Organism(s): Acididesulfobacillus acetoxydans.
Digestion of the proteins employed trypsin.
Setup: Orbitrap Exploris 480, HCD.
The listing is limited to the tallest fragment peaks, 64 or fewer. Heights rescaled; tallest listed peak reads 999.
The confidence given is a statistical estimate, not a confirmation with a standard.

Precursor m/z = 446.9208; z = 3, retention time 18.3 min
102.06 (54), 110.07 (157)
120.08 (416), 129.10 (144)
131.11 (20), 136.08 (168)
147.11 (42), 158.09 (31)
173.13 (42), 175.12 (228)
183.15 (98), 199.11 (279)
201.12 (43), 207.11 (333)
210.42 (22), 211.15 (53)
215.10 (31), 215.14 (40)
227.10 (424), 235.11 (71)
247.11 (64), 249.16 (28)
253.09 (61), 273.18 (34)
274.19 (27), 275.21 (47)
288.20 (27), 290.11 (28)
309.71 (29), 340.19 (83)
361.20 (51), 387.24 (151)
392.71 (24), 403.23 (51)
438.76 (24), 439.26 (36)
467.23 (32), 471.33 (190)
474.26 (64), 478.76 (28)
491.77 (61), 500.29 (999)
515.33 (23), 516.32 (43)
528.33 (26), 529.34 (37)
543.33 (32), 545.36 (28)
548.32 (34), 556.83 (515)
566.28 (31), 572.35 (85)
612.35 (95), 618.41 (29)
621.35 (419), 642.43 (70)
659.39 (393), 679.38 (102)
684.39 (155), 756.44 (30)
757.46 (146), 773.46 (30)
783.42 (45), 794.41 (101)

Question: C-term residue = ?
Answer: It is arginine (R).

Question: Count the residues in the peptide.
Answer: Its length is 11 residues.

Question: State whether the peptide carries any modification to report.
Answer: No modification to report.

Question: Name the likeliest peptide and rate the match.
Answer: PELPEVETIRR
ID confidence: 0.99

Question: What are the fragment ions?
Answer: 102.06: imm E, 158.09: y1-NH3+, 175.12: y1+, 183.15: internal LP-CO, 199.11: a2+, 211.15: internal LP, 215.14: internal TI, 227.10: b2+, 273.18: y4++, 340.19: b3+, 387.24: y6++, 439.26: internal LPEV, 491.77: y8-NH3++, 500.29: y8++, 528.33: y4-NH3+, 545.36: y4+, 548.32: y9-NH3++, 556.83: y9++, 566.28: b5+, 612.35: y10-H2O++, 621.35: y10++, 756.44: y6-NH3+, 773.46: y6+, 794.41: b7+

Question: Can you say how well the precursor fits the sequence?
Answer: We calculate m/z 446.9174, so the error is +7.6 ppm.

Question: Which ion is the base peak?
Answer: For m/z 500.29, the assignment is y8++: the last 8 residues (PEVETIRR), charge 2+.